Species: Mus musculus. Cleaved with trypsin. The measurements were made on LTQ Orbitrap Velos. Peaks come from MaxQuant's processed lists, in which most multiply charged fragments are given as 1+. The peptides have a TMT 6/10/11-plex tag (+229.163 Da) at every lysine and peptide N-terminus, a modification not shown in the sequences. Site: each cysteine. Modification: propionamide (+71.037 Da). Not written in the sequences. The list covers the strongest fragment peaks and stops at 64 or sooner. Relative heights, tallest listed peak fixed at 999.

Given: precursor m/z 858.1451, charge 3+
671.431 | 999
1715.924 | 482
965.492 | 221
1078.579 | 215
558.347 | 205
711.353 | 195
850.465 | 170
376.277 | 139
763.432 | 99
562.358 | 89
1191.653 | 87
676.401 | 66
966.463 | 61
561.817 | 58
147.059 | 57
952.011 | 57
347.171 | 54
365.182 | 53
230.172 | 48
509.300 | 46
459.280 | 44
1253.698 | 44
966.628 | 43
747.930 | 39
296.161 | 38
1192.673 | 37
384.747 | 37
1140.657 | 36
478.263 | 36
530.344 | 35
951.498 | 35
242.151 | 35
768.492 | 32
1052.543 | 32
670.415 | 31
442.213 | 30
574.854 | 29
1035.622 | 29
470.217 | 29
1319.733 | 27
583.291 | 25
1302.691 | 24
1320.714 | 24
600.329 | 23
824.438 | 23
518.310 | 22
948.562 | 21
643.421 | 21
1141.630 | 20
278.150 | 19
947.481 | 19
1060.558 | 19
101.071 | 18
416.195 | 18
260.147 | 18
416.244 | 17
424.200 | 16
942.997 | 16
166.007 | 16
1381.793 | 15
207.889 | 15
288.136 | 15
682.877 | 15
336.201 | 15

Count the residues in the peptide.
Residues: 19.

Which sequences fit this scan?
1. ASAVLPPTCIQLLDSSNWK (confidence 99%)

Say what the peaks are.
671.431: b5 | 965.492: y6 | 1078.579: y7 | 558.347: b4 | 711.353: int(PPTCIQ) | 850.465: y5 | 376.277: y1 | 763.432: y4 | 562.358: y2 | 1191.653: y8 | 676.401: y3 | 230.172: intact tag | 459.280: b3 | 296.161: int(PPT) | 951.498: y14^2 | 242.151: int(IQ) | 768.492: b6 | 1319.733: y9 | 583.291: int(PPTCI) | 1302.691: y9-17 | 278.150: int(PPT-18) | 947.481: y6-18 | 1060.558: y7-18 | 101.071: Imm-Q | 416.195: int(CIQ) | 942.997: y14-17^2 | 1381.793: b11

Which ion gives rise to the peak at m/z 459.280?
m/z 459.280 is due to b3, that is, the first 3 residues (ASA), charge 1+.

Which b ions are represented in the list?
b3, b4, b5, b6 and b11.

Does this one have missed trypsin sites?
No, none.

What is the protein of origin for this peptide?
Cytoskeleton-associated protein 5 (Ckap5, A2AGT5), residues 596 to 614.